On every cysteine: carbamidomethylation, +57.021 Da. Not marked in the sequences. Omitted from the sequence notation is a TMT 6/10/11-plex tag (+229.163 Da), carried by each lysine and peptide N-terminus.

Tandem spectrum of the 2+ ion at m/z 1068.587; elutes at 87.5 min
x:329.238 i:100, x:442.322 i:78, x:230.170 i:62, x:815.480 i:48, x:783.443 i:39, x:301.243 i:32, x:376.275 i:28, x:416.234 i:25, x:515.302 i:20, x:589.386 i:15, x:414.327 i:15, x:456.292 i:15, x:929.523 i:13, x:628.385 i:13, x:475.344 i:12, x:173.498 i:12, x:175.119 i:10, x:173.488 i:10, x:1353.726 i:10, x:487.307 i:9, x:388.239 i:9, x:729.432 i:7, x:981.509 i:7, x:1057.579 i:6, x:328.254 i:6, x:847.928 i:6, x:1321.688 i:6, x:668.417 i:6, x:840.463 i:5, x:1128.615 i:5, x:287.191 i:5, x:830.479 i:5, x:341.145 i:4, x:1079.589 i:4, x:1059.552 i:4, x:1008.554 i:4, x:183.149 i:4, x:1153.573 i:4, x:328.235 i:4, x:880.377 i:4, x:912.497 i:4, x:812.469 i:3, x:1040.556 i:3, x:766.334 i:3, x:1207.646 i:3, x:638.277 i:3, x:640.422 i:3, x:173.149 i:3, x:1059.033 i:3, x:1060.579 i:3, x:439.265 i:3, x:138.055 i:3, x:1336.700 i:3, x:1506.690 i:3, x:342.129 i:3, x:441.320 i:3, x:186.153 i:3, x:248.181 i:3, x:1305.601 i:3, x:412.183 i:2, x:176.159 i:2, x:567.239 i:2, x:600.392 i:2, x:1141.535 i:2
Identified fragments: tag ion at 230.170; a1 at 301.243; b1 at 329.238; internal NPE at 341.145; internal PED at 342.129; y1 at 376.275; a2 at 414.327; b2 at 442.322; y2 at 475.344; internal PEDGPA at 567.239; y3 at 589.386; a4 at 640.422; b4 at 668.417; b5 at 783.443; a6 at 812.469; y5 at 815.480; b6 at 840.463; y14^2+ at 847.928; y6-17 at 912.497; y6 at 929.523; b8 at 1008.554; y7-17 at 1040.556; y7 at 1057.579; b9 at 1079.589; y8 at 1128.615; b10 at 1207.646; b11 at 1321.688; y11-17 at 1336.700; y11 at 1353.726
First choice: VIPEDGPAAQNPENVK - very strong
Elemental formula: C88[13C]8H156N22[15N]2O30
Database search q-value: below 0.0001
Residues the ladder does not order: P3-E4, P7-A8, P12-E13

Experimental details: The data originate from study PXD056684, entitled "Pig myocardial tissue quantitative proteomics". The biological material was derived from Sus scrofa domesticus. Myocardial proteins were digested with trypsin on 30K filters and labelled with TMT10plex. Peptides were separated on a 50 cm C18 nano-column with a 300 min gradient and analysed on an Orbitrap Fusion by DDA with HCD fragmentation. Sample details: strain: Large White; material: myocardial tissue. Cleaved with trypsin. The mass spectrometer used was Orbitrap Fusion, with HCD as the fragmentation method.